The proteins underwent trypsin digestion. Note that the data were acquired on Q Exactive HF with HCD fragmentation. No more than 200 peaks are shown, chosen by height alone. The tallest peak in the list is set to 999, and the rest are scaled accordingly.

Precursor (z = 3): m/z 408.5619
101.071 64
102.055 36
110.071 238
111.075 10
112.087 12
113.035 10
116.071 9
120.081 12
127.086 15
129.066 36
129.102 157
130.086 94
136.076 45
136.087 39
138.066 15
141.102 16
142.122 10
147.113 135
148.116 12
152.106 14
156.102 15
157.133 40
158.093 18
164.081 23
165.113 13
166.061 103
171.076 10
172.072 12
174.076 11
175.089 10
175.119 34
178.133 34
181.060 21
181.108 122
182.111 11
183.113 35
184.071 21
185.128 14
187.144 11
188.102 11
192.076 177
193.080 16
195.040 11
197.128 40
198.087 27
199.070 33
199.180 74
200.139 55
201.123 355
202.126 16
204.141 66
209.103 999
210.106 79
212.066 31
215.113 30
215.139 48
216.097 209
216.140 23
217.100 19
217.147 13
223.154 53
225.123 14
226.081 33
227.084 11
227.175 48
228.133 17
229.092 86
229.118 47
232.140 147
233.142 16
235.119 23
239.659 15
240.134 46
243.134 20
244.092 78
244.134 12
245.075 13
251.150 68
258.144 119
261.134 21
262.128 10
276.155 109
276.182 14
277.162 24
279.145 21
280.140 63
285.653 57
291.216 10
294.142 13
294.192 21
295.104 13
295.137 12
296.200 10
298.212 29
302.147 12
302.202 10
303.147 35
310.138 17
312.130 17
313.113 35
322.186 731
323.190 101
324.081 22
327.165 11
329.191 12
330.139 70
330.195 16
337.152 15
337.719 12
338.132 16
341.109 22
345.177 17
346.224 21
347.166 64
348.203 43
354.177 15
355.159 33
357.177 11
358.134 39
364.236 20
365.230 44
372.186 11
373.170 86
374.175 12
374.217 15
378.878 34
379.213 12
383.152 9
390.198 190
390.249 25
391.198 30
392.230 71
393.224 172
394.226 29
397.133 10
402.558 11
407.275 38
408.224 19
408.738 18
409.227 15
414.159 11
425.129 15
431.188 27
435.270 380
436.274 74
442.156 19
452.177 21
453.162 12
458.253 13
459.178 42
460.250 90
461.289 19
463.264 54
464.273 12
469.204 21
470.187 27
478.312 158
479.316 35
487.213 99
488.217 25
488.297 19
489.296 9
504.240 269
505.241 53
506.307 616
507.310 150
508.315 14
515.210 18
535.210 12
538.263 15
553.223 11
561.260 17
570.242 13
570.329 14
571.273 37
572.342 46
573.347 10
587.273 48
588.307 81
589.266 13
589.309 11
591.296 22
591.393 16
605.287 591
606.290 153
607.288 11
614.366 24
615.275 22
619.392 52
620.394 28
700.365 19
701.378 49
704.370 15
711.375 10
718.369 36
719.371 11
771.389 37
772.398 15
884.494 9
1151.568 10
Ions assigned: {"209.103": "b_2", "322.186": "b_3", "506.307": "b_5", "605.287": "y_5", "435.270": "b_4", "504.240": "y_4", "110.071": "immonium H", "216.097": "int. TN", "390.198": "y_3", "478.312": "a_5", "129.102": "y_1-H2O", "606.290": "y_5 M+1", "507.310": "b_5 M+1", "147.113": "y_1", "181.108": "a_2", "258.144": "y_2-H2O", "276.155": "y_2", "323.190": "b_3 M+1", "487.213": "y_4-NH3", "130.086": "y_1-NH3", "229.092": "int. NN", "373.170": "y_3-NH3", "210.106": "b_2 M+1", "244.092": "int. NE", "436.274": "b_4 M+1", "199.180": "int. IL-CO", "330.139": "int. TNN", "251.150": "int. HI", "223.154": "int. HI-CO", "505.241": "y_4 M+1", "619.392": "b_6", "215.139": "int. IT", "587.273": "y_5-H2O", "227.175": "int. IL", "197.128": "int. IT-H2O", "157.133": "int. LA-CO", "358.134": "int. NNE", "407.275": "a_4", "102.055": "immonium E", "718.369": "y_6", "303.147": "y_5++", "479.316": "a_5 M+1", "226.081": "int. NE-H2O", "391.198": "y_3 M+1", "298.212": "int. ILA", "620.394": "b_6 M+1", "198.087": "int. TN-H2O", "488.217": "y_4-NH3 M+1", "294.192": "a_3", "364.236": "int. HIL", "488.297": "b_5-H2O", "217.100": "int. TN M+1", "700.365": "y_6-H2O", "312.130": "int. TNN-H2O", "591.393": "a_6", "508.315": "b_5 M+2", "185.128": "int. LA", "294.142": "y_5-H2O++", "148.116": "y_1 M+1", "374.175": "y_3-NH3 M+1", "607.288": "y_5 M+2", "188.102": "int. TN-CO", "227.084": "int. NE-H2O M+1", "719.371": "y_6 M+1", "182.111": "a_2 M+1", "187.144": "int. IT-CO", "372.186": "y_3-H2O", "402.558": "precursor-H2O+++", "111.075": "immonium H M+1", "489.296": "b_5-H2O M+1"}
Match: AHILAITNNEK (99%)
Precursor mass error: -2.5 ppm | Observed mass: 1222.664 Da | Residues whose order the peaks leave open: A1-H2